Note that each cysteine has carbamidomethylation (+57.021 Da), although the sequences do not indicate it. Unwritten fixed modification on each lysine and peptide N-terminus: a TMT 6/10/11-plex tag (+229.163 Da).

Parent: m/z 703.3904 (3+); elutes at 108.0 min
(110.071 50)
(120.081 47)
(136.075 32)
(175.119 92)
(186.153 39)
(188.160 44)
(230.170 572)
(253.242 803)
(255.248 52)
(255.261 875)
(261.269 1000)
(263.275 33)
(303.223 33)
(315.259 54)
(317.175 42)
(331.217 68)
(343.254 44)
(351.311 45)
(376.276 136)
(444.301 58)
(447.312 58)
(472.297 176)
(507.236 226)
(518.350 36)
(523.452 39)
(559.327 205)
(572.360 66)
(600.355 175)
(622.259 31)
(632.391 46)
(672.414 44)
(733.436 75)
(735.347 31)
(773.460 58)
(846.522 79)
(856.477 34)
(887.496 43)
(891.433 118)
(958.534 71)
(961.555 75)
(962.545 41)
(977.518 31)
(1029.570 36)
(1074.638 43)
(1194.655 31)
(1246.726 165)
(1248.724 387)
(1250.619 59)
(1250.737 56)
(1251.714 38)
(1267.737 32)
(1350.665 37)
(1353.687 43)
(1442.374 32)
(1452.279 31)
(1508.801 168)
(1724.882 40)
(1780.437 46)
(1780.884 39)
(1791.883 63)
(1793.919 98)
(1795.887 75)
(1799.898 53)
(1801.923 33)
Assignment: LEQPYKGVIDCTAR (very high, 99%)
Modified residues: only the fixed ones | Formula: C87[13C]8H156N22[15N]2O27S | Precursor mass error: -0.4 ppm | Matched intensity: 25% | Cleavages seen: 8 of 13 | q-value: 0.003 | Organism: Mytilus galloprovincialis | Measured neutral mass: 2107.149 Da
Fragment matches: {"immonium Y": 136.075, "y1": 175.119, "tag ion": 230.170, "a1": 315.259, "b1": 343.254, "a2": 444.301, "b2": 472.297, "y4": 507.236, "a3": 572.360, "b3": 600.355, "y5": 622.259, "y6": 735.347, "y8": 891.433, "y11": 1508.801}

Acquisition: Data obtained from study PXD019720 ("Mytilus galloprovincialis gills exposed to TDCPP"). The sample under study is from Mytilus galloprovincialis. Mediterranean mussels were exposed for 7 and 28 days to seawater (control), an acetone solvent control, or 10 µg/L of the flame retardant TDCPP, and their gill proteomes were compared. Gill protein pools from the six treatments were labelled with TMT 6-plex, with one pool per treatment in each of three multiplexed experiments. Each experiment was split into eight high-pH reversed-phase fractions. The peptides result from digestion with trypsin. The mass spectrometer used for acquisition was LTQ Orbitrap Elite.